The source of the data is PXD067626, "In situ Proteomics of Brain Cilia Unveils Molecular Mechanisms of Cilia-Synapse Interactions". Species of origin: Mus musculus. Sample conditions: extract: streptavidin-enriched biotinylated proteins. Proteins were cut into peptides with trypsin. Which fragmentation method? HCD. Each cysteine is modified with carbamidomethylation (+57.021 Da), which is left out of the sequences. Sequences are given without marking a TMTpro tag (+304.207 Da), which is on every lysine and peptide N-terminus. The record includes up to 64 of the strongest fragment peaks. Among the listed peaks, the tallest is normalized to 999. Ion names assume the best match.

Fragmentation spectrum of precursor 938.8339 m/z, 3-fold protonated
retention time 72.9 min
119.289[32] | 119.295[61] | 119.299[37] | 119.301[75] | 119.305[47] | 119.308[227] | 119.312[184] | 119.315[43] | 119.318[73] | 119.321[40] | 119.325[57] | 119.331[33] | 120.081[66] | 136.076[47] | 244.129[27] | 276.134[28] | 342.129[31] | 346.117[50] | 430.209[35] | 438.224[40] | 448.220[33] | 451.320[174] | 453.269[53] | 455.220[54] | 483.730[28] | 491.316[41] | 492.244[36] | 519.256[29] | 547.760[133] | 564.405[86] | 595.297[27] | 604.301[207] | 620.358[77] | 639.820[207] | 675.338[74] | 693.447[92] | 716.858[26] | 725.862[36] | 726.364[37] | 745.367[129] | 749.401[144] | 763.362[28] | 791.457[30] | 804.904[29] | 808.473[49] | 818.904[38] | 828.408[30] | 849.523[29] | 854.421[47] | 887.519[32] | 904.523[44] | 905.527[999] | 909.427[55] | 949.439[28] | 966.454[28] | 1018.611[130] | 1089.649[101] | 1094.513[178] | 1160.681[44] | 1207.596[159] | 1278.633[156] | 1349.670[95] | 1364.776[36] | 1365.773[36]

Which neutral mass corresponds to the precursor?
Neutral mass: 2813.480 Da; formula: (m/z − 1.00728) × 3.

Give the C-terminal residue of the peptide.
Lysine [K].

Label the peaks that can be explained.
905.527: y5; 1094.513: b7; 451.320: y1; 1207.596: b8; 1278.633: b9; 749.401: b4; 1018.611: y6; 1089.649: y7; 1349.670: b10; 693.447: y3; 564.405: y2; 620.358: b3; 120.081: immonium F; 909.427: b5; 453.269: y5++; 346.117: int CGQ; 808.473: y4; 1160.681: y8; 491.316: b2; 1365.773: y10 M+1; 1364.776: y10; 887.519: y5-H2O; 342.129: int PDE; 966.454: b6; 276.134: int GFA; 244.129: int AAT

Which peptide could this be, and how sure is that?
* SVEECGQLAATGFAALPDELK | 99%

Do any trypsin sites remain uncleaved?
Missed sites: 0.